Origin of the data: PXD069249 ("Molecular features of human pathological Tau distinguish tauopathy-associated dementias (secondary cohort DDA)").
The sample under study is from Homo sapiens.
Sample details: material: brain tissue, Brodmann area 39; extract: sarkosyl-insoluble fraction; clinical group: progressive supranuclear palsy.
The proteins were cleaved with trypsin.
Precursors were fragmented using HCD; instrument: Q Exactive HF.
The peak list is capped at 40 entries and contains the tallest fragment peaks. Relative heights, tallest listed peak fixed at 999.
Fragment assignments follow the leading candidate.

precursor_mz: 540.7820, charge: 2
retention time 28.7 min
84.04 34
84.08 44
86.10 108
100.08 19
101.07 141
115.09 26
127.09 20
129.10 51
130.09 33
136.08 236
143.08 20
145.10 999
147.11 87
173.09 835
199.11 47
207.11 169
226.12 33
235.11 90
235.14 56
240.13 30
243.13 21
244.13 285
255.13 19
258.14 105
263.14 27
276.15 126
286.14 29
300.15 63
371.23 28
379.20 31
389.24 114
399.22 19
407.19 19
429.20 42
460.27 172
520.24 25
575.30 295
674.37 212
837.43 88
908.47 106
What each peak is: 147.11: y1 +K, 276.15: y2 +E, 389.24: y3 +I, 460.27: y4 +A, 575.30: y5 +N(deam), 674.37: y6 +V, 837.43: y7 +Y, 908.47: y8 +A, 173.09: b2 +TA, 244.13: b3 +A, 407.19: b4 +Y, 129.10: y1-H2O, 130.09: y1-NH3, 258.14: y2-H2O, 371.23: y3-H2O, 226.12: b3-H2O, 145.10: a2, 379.20: a4, 115.09: AA-CO internal, 143.08: AA internal, 207.11: AY-CO internal, 235.11: AY internal, 235.14: YV-CO internal, 243.13: IE internal, 263.14: YV internal, 286.14: VN(deam)A internal, 300.15: N(deam)AI internal, 399.22: VN(deam)AI internal, 429.20: N(deam)AIE internal, 84.04: immonium E-H2O, 84.08: immonium K-NH3, 86.10: immonium L/I, 136.08: immonium Y
Sequences that fit:
1. TAAYVN(deam)AIEK 0.99
Theoretical neutral mass: 1079.5499 Da | Neutral mass: 1079.549 Da | Residues whose order the peaks leave open: T1-A2